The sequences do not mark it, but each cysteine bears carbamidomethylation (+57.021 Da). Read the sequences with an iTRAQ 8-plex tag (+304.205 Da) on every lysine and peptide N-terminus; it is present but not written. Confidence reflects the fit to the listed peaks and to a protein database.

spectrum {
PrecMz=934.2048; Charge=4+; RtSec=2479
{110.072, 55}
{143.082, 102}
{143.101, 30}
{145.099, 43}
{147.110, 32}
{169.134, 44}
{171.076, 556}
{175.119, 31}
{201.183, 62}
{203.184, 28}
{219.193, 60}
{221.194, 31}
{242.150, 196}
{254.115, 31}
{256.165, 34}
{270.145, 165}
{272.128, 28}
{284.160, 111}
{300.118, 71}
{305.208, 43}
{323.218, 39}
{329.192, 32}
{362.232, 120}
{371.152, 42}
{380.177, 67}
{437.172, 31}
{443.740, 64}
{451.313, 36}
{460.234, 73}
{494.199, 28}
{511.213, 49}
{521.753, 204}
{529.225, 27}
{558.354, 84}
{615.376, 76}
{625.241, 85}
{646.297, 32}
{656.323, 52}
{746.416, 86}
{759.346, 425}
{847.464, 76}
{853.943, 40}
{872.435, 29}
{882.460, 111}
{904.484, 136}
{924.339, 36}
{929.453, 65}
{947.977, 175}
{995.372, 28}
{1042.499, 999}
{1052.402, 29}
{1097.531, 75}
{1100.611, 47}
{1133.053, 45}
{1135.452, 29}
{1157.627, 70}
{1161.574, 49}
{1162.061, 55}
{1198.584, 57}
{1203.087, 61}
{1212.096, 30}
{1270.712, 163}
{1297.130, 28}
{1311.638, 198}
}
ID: GPVGMTGPVGLP(+15.99)GHEGMP(+15.99)GEAGTP(+15.99)GVP(+15.99)GLP(+15.99)GEMGPR, probability 0.70
Assigned peaks: 110.072 is imm(H), 143.082 is int(P(+15.99)G-CO), 171.076 is int(P(+15.99)G), 175.119 is y1, 270.145 is int(P(+15.99)GV), 284.160 is int(GLP(+15.99)), 300.118 is int(P(+15.99)GE), 329.192 is y3, 362.232 is b1, 380.177 is y7(2+), 460.234 is y4, 494.199 is int(P(+15.99)GHEG), 521.753 is y10(2+), 529.225 is int(P(+15.99)GEAGT), 558.354 is b3, 615.376 is b4, 625.241 is int(P(+15.99)GHEGM), 646.297 is y6, 656.323 is y13(2+), 746.416 is b5, 759.346 is y7, 847.464 is b6, 853.943 is b15(2+), 872.435 is y8, 882.460 is b16(2+), 904.484 is b7, 929.453 is y9, 947.977 is b17(2+), 1042.499 is y10, 1097.531 is b20(2+), 1100.611 is b9, 1133.053 is b21(2+), 1157.627 is b10, 1161.574 is b22(2+), 1198.584 is y12, 1203.087 is b23-H2O(2+), 1212.096 is b23(2+), 1270.712 is b11, 1297.130 is b25(2+), 1311.638 is y13

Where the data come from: Organism(s): Penaeus vannamei. Experimental condition: material: hepatopancreas; treatment: white spot syndrome virus infection; time: 12 h post infection. The peptides result from digestion with trypsin. Mass spectrometer used: Q Exactive HF.